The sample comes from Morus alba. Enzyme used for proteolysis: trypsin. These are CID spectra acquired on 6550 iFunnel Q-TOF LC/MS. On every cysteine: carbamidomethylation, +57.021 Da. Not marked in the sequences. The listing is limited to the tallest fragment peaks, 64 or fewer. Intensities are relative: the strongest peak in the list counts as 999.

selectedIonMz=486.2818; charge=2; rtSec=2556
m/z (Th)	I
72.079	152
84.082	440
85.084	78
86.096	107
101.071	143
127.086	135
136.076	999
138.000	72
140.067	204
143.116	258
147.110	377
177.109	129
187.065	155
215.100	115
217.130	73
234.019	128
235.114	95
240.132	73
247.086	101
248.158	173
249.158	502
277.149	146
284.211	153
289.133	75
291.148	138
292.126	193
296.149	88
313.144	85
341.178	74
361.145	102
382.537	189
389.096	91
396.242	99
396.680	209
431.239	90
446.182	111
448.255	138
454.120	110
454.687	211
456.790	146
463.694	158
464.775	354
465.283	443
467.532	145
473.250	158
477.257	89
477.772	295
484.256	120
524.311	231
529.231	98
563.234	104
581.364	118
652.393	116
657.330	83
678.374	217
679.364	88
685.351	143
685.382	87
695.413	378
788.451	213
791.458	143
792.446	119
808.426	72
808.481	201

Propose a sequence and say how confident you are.
1) YLK(+43.01)YLTK (0.90)

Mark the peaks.
136.076 -> imm Y | 249.158 -> a2 | 695.413 -> y5 | 147.110 -> y1 | 477.772 -> precursor-NH3++ | 524.311 -> y4 | 678.374 -> y5-NH3 | 808.481 -> y6 | 248.158 -> y2 | 277.149 -> b2 | 791.458 -> y6-NH3 | 448.255 -> b3 | 86.096 -> imm L/I | 396.242 -> y6-NH3++ | 808.426 -> b6-NH3

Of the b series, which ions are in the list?
b2 and b3.

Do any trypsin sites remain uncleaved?
No site was missed.

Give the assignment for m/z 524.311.
The m/z 524.311 peak is y4, meaning the last 4 residues (YLTK), charge 1+.